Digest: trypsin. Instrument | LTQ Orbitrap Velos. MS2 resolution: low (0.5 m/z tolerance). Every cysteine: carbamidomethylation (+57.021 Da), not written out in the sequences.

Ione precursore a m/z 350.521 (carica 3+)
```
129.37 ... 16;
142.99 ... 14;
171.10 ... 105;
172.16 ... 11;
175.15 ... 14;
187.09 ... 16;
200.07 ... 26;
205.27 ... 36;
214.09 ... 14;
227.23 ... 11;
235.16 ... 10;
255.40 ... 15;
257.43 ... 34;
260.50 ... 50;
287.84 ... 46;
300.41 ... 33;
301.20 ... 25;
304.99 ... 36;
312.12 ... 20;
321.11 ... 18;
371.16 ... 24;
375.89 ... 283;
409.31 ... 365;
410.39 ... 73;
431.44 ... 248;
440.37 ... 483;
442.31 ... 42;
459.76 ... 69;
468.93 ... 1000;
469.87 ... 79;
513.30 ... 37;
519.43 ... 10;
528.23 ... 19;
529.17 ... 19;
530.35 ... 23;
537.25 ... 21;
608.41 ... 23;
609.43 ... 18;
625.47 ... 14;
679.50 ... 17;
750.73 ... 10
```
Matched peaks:
m/z 312.12: y2 +HR
m/z 409.31: y3 +P
m/z 205.27: y3(2+)
m/z 537.25: y4 +Q
m/z 608.41: y5 +A
m/z 304.99: y5(2+)
m/z 375.89: y7(2+) +AA
m/z 440.37: y8(2+) +E
m/z 468.93: y9(2+) +G
m/z 171.10: b2 +LG
m/z 371.16: b4 +EA
m/z 442.31: b5 +A
m/z 513.30: b6 +A
m/z 257.43: b6(2+)
m/z 431.44: y8-H2O(2+)
m/z 459.76: y9-H2O(2+)
m/z 410.39: y3 13C
Putative peptide: LGEAAAQPHR
Posterior probability: 0.99
Modified residues: none
Molecular formula: C44H72N16O14
Calculated mass: 1048.5414 Da
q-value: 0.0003
Neutral mass: 1048.541 Da
Stretches of unproven order: H9-R10